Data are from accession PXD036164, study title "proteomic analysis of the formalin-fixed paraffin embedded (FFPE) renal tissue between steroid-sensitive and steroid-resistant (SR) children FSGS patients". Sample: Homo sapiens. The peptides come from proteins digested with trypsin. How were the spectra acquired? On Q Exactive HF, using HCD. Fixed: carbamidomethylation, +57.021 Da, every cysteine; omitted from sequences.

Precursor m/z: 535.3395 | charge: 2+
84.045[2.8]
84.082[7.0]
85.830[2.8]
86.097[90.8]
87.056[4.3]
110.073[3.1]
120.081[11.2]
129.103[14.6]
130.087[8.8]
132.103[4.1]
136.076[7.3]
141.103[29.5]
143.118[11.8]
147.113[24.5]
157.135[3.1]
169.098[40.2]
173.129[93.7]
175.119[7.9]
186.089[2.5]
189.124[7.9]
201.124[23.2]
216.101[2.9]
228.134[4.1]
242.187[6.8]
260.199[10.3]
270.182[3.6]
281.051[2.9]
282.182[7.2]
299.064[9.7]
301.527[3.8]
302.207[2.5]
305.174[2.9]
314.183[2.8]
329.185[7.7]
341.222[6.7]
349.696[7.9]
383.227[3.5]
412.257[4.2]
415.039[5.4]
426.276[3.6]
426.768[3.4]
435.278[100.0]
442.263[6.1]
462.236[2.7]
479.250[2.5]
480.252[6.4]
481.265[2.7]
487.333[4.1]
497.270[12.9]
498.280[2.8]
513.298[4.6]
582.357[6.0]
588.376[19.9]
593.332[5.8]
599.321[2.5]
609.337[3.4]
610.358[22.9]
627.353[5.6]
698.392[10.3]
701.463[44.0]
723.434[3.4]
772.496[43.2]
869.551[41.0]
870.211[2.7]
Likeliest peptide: SLPALTNIIK (0.99)
PTMs: none; Calculated monoisotopic mass: 1068.6543 Da; Precursor error: +9.5 ppm; Share of listed intensity explained: 78%; Cleavages seen: 7 of 9; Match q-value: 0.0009; Stretches of unproven order: S1-L2, N7-I8
Fragment matches:
  84.082 immonium K-NH3
  86.097 immonium L/I
  87.056 immonium N
  129.103 y_1-H2O
  130.087 y_1-NH3
  141.103 PA-CO internal
  147.113 y_1
  169.098 PA internal
  173.129 a_2
  201.124 b_2
  216.101 TN internal
  228.134 NI internal
  242.187 y_2-H2O
  260.199 y_2
  270.182 a_3
  282.182 LPA internal
  329.185 LTN internal
  341.222 NII internal
  426.276 y_8-H2O²⁺
  426.768 y_8-NH3²⁺
  435.278 y_8²⁺
  487.333 y_4
  588.376 y_5
  610.358 PALTNI internal
  701.463 y_6
  772.496 y_7
  869.551 y_8